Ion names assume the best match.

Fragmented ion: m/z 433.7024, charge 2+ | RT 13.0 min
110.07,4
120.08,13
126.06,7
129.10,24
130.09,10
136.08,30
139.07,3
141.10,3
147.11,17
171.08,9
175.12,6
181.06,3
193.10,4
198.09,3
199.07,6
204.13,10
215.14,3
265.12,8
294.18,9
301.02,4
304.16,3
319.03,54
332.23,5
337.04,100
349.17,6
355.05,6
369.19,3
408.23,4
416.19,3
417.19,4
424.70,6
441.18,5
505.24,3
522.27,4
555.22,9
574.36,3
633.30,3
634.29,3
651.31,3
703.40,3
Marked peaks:
ion	m/z
y1	147.11
y2	294.18
y3	408.23
y4	522.27
y5	651.31
y1-H2O	129.10
y1-NH3	130.09
y4-NH3	505.24
y5-H2O	633.30
b2-H2O	198.09
b2-NH3	199.07
b4-H2O	441.18
b5-H2O	555.22
precursor-H2O++	424.70
immonium F	120.08
Peptide call: QSENNFK
Reliability: almost certain
PTMs: none | Elemental formula: C36H55N11O14 | Neutral mass: 865.390 Da | Order not fixed by the main ion series: Q1-S2

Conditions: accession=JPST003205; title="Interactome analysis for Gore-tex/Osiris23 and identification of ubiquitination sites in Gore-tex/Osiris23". Sample species: Drosophila melanogaster. The peptides result from digestion with trypsin.